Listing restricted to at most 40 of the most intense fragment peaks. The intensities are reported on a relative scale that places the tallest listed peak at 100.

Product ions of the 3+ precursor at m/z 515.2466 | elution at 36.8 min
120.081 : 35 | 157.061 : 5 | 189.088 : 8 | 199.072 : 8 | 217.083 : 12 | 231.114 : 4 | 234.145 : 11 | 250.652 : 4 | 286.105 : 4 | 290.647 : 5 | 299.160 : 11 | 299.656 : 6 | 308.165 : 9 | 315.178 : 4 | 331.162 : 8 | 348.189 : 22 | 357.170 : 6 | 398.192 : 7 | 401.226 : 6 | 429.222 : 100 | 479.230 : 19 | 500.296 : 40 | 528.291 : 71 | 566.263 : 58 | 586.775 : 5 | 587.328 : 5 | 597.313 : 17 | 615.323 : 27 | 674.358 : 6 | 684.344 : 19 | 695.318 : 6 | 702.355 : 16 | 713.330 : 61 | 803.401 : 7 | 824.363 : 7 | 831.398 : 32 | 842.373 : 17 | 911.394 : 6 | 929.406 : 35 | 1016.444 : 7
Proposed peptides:
1. RTGNVSSEFSMNSK (firm, 99%)
Formula: C62H102N20O24S | Calculated mass: 1542.7097 Da | Precursor error: +5.4 ppm | Explained intensity: 95% | Protein: Myosin light chain kinase 2, skeletal/cardiac muscle (MYLK2, Q9H1R3) | Position in protein: 275-288 | Species: Homo sapiens | Neutral mass: 1542.718 Da | Order taken from the database: R1-G3, S13-K14
Ion assignments:
120.081  Imm-F
189.088  internal-SE-CO
199.072  internal-SE-H2O
217.083  internal-SE
231.114  y(4)-H2O^2+
234.145  y(2)
299.160  b(6)-H2O^2+
308.165  b(6)^2+
315.178  b(3)
331.162  y(3)-NH3
348.189  y(3)
357.170  y(6)^2+
401.226  a(4)
429.222  b(4)
479.230  y(4)
500.296  a(5)
528.291  b(5)
566.263  y(5)
587.328  a(6)
597.313  b(6)-H2O
615.323  b(6)
674.358  a(7)
684.344  b(7)-H2O
695.318  y(6)-H2O
702.355  b(7)
713.330  y(6)
803.401  a(8)
824.363  y(7)-H2O
831.398  b(8)
842.373  y(7)
911.394  y(8)-H2O
929.406  y(8)
1016.444  y(9)

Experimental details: Source species: Homo sapiens. Fragmentation was done with HCD.